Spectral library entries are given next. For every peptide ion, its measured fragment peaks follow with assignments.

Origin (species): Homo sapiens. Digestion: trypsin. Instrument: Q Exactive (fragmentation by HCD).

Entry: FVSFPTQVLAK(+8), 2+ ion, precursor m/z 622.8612
-----
101.071 2 Imm-Q
104.053 23
110.072 4
120.081 100 Imm-F
129.102 3
136.076 20
137.117 3 y1-H2O
147.113 4
155.128 5 y1
167.020 9
171.113 3 internal PT-CO
173.129 5
183.114 3
191.082 2
191.118 7
199.108 2 internal PT
199.181 6
201.124 7
207.113 10 internal SF-CO
213.087 4
219.114 2
219.149 78 a2
226.165 4 y2
228.134 3 internal QV
233.092 5
235.108 6 internal SF
244.166 8
247.144 28 b2
261.086 3
263.102 5
278.114 6
309.156 5 internal PTQ-H2O
314.152 3
316.166 17 b3-H2O
327.167 13 internal PTQ
334.177 10 b3
339.249 5 y3
374.241 3
382.742 12 y7++
398.245 2
426.238 12 internal PTQV
435.240 3
438.317 5 y4
456.762 10
539.323 6 internal PTQVL
543.255 2
566.380 2 y5
601.370 2
610.357 4 internal PTQVLA
642.323 5
660.337 5
667.422 4 y6
672.260 3
700.435 4
764.477 45 y7
781.470 2
815.466 4
819.322 2
852.511 3
911.546 9 y8
912.521 17
966.397 4
998.578 36 y9
1131.593 3
-----
Reliability: 0.99

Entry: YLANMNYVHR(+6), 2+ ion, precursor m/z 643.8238
-----
110.072 16 Imm-H
120.081 17
136.076 100 Imm-Y
149.191 5
159.091 6
163.150 5
179.104 6
181.139 26 y1
183.149 8
185.128 9 internal LA
186.087 11 internal AN
199.181 18
219.148 12
227.175 20
246.091 7 internal NM
247.144 7
249.160 83 a2
256.165 8
277.156 40 b2
298.211 12
299.173 7 internal LAN
318.199 11 y2
348.190 7 b3
369.249 9
399.239 13
402.234 15
417.268 12 y3
432.260 7
497.266 5
498.308 7
505.751 10 y8++
580.323 14 y4
661.472 7
669.397 7
694.373 26 y5
747.352 7
769.424 8
804.389 31
805.374 9
825.403 15 y6
868.482 11
917.462 13
939.448 40 y7
975.201 7
989.510 8
993.474 11 y8-NH3
1010.496 73 y8
1011.481 32
1040.557 9
1059.538 11
-----
Reliability: 0.99

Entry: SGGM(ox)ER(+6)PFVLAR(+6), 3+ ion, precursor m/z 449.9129
-----
110.072 16
117.066 16 a2
117.104 6
120.081 20 Imm-F
131.118 5
136.076 100
137.103 9
137.116 7
143.118 5
145.061 13 b2
155.127 10
157.134 7
164.112 5 y1-NH3
173.766 5
181.139 31 y1
185.129 5
185.165 11
199.181 20
202.082 5 b3
207.112 7
208.954 6
210.950 12
227.176 11
233.164 7
235.144 38
252.182 5
263.138 9
278.113 6
283.143 5
320.920 6
322.187 5
357.742 7
365.260 12 y3
380.561 8
392.730 6
408.266 9
431.863 5
432.268 7
432.890 7
478.345 10
491.811 5
500.310 6 y8++
500.804 6
518.290 7
520.965 5
521.352 11
541.824 6
570.340 17 y10-CH4SO++
570.839 18 y10-CH4SO++ iso1
598.853 34 y11-CH4SO++
602.335 17 y10++
622.345 7
630.847 12 y11++
635.395 51
658.335 8
659.320 5
672.377 17
673.399 9
708.448 13 y6
714.467 6
782.428 5
787.378 5
798.449 15
830.480 5
-----
Reliability: 0.99

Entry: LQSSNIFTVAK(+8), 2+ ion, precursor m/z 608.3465
-----
101.071 16 Imm-Q
110.072 18
120.081 36 Imm-F
120.550 6
129.103 8
131.118 65
134.992 6
136.076 14
137.116 9 y1-H2O
141.103 6
147.112 6
154.097 7
155.127 12 y1
172.108 6
173.129 17
181.139 12
182.093 11
185.165 13
200.103 7
208.098 13
213.161 13
216.097 8 internal QS
225.043 8
225.124 22 b2-NH3
226.164 29 y2
239.094 12
242.150 51 b2
282.145 7
289.114 12 internal SSN
299.173 10
307.173 7
325.233 17 y3
335.178 7
359.398 7
361.738 8
403.787 6
426.281 25 y4
428.230 7
524.286 18
542.799 9 y10-H2O++
543.297 15
573.348 22 y5
599.826 11
620.339 8
623.356 22
632.287 7
686.430 8 y6
731.367 10
747.398 8
770.421 20
887.513 13 y8
917.487 14
974.543 100 y9
1016.542 21
1085.561 9
-----
Reliability: 0.99

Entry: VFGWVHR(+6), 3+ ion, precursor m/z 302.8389
-----
103.055 3
110.072 6 Imm-H
117.105 2
117.289 1
120.072 3
120.081 100 Imm-F
130.065 4
130.255 2
132.081 16
137.877 2
143.118 2
159.092 32 Imm-W
170.060 3
177.103 6 internal FG-CO
181.139 25 y1
187.087 5
205.097 3 internal FG
208.328 2
209.138 3 y3++
216.114 13 internal GW-CO
219.150 7 a2
223.943 3
230.840 2
237.136 3 internal VH
244.109 13 internal GW
246.764 2
258.160 2
260.680 2
279.666 2
293.664 6 y4-NH3++
300.188 2 y2-H2O
301.173 4 y2-NH3
318.198 22 y2
330.687 7 y5++
384.035 2
391.177 2 internal FGW
417.212 3
417.268 42 y3
603.346 12 y4
606.543 2
643.343 3 y5-NH3
660.367 35 y5
691.562 2
699.904 2
-----
Reliability: 0.99